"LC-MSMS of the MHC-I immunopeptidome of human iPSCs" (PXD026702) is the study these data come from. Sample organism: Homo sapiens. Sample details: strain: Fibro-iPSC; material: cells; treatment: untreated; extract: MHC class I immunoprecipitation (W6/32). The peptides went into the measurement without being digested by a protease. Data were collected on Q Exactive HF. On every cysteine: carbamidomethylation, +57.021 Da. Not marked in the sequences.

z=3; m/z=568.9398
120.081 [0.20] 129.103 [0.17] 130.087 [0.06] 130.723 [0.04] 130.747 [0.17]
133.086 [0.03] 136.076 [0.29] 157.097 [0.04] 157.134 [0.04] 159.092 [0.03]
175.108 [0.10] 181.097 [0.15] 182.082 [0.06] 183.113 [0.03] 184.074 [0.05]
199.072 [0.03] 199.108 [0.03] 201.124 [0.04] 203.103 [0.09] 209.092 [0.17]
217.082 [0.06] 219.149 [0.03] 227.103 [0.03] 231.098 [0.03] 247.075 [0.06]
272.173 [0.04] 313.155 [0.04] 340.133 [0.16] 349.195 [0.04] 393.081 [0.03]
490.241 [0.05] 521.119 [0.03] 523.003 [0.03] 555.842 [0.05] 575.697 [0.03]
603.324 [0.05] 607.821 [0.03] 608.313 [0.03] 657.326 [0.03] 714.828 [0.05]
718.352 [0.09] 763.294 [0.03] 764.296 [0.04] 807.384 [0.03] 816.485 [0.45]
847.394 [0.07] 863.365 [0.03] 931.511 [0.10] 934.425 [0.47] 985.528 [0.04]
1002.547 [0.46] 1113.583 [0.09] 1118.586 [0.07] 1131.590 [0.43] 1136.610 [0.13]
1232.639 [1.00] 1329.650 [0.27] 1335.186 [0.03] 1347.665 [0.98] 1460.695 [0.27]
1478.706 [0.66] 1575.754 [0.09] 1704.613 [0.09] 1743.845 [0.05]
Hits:
#1 EPMDTEADLQFRPR (confidence 99%)
PTMs: none | Precursor error: +2.3 ppm | Explained intensity: 67% | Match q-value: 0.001 | Protein: 26S proteasome non-ATPase regulatory subunit 3 (PSMD3, O43242) | Location: 137-150 | Organism: Homo sapiens
Peaks accounted for: {"120.081": "Imm-F", "199.072": "int(DT-H2O)", "199.108": "a2", "203.103": "int(TE-CO)", "209.092": "b2-H2O", "217.082": "int(DT)", "227.103": "b2", "231.098": "int(TE)", "247.075": "int(MD)", "272.173": "y2", "340.133": "b3-H2O", "607.821": "y10-H2O 2+", "608.313": "y10-NH3 2+", "816.485": "y6", "931.511": "y7", "985.528": "y8-NH3", "1002.547": "y8", "1113.583": "y9-H2O", "1131.590": "y9", "1232.639": "y10", "1329.650": "y11-H2O", "1347.665": "y11", "1460.695": "y12-H2O", "1478.706": "y12", "1575.754": "y13"}